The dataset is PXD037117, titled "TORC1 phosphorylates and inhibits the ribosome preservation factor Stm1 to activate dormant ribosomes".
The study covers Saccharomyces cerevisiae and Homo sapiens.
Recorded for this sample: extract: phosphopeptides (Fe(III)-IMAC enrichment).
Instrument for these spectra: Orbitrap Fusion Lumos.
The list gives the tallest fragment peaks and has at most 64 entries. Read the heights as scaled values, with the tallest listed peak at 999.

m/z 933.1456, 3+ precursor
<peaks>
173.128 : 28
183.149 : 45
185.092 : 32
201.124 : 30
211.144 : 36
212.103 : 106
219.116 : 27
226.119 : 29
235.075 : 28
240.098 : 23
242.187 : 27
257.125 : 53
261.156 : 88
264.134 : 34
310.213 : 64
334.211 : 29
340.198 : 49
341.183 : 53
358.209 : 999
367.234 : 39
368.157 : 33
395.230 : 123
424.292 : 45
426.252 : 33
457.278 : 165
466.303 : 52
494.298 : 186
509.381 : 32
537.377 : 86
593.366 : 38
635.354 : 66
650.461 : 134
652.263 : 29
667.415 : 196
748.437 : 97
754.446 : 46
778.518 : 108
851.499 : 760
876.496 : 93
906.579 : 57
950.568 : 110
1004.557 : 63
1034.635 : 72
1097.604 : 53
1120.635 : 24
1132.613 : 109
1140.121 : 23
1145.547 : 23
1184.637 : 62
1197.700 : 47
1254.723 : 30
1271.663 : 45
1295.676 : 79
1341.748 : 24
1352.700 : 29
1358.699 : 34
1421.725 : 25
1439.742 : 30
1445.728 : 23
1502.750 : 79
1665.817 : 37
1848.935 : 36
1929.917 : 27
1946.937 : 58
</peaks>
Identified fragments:
- y2 +NK, 261.16
- y3 +P, 358.21
- y4 +V, 457.28
- y6 +PI, 667.42
- y6++, 334.21
- y7 +S, 754.45
- y8 +P, 851.50
- y8++, 426.25
- y9 +V, 950.57
- y10 +M[+15.9949], 1097.60
- y11 +S, 1184.64
- y12 +S, 1271.66
- y13 +S, 1358.70
- y14 +S, 1445.73
- y15 +G, 1502.75
- y16 +Y, 1665.82
- b2 +KI, 242.19
- b5 +S[+79.9663]LL, 635.35
- b6 +L, 748.44
- b7 +Q, 876.50
- b8 +Q, 1004.56
- b9 +Q, 1132.61
- b10 +Y, 1295.68
- b11 +G, 1352.70
- b12 +S, 1439.74
- b17, 1946.94
- y3-H2O, 340.20
- y3-NH3, 341.18
- y11-CH4SO, 1120.64
- b4-H3PO4, 424.29
- b5-H3PO4, 537.38
- b6-H3PO4, 650.46
- b7-H3PO4, 778.52
- b8-H3PO4, 906.58
- b9-H3PO4, 1034.64
- b10-H3PO4, 1197.70
- b11-H3PO4, 1254.72
- b12-H3PO4, 1341.75
- b12-H2O, 1421.73
- b17-NH3, 1929.92
- internal PI-CO, 183.15
- internal PS, 185.09
- internal PI, 211.14
- internal PN, 212.10
- internal SM[+15.9949], 235.08
- internal QQ, 257.13
- internal PIV, 310.21
- internal PSPI, 395.23
- internal PSPIV, 494.30
Peptide call: KIS[+79.9663]LLLQQQYGSSSSM[+15.9949]VPSPIVPNK (confidence 0.99)
PTMs: phosphorylation on S3 and oxidation on M16; Theoretical neutral mass: 2796.4133 Da; Neutral mass: 2796.415 Da